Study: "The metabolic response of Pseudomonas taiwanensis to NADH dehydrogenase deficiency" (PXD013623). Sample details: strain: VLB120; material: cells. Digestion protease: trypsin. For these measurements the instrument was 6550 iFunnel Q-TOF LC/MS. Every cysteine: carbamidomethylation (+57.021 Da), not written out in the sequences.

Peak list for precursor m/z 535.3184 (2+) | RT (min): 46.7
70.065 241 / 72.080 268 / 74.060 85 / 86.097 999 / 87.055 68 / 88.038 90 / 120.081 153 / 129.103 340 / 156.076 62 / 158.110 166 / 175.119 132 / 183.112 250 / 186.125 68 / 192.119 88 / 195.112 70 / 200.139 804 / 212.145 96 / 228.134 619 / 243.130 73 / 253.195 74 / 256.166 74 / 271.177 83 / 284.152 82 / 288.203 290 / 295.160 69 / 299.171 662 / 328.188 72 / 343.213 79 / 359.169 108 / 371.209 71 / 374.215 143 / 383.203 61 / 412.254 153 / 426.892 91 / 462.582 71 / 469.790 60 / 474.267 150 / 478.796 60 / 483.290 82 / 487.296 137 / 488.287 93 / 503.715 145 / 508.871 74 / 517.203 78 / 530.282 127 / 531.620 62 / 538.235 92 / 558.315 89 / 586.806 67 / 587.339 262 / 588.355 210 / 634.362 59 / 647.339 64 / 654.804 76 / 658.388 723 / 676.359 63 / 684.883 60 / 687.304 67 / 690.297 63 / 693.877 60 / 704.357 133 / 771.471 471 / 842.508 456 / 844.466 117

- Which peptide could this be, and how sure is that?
  NLAIAIADLR, probability 99%

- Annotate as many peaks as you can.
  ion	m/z
y1	175.12
y2	288.20
y4	474.27
y6	658.39
y7	771.47
y8	842.51
b2	228.13
b3	299.17
b4	412.25
b5	483.29
y9-17^2	469.79
a1	87.06
a2	200.14
a3	271.18
internal AIA	256.17
immonium L/I	86.10
immonium D	88.04

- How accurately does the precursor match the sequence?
  Since the calculated m/z is 535.3218, the error works out to -6.4 ppm.

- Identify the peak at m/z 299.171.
  m/z 299.171 is due to b3, that is, the first 3 residues (NLA), charge 1+.